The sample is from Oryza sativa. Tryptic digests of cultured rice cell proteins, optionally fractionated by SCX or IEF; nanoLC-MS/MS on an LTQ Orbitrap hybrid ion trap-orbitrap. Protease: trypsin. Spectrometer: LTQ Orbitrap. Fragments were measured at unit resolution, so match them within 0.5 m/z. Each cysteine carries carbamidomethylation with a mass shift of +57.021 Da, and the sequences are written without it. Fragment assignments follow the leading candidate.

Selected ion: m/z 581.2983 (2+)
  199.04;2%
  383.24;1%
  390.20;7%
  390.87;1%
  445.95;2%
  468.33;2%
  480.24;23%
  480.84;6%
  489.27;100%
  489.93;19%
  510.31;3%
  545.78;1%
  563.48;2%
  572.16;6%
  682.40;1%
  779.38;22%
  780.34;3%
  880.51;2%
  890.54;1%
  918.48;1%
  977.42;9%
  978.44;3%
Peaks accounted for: 489.27: y9^2+; 480.24: b5; 779.38: y7; 977.42: y9; 390.20: y7^2+; 780.34: y7 iso1; 510.31: y4; 978.44: y9 iso1; 918.48: b9; 383.24: b4
Best candidate: ALPTPGDEHPK
Est. probability: 99%
Calculated monoisotopic mass: 1160.5826 Da
Mass error: -0.5 ppm
Intensity explained: 80%
Bonds covered: 5 of 10
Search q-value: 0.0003
Order not fixed by the main ion series: A1-L2, P3-T4, G6-D7, E8-H9, P10-K11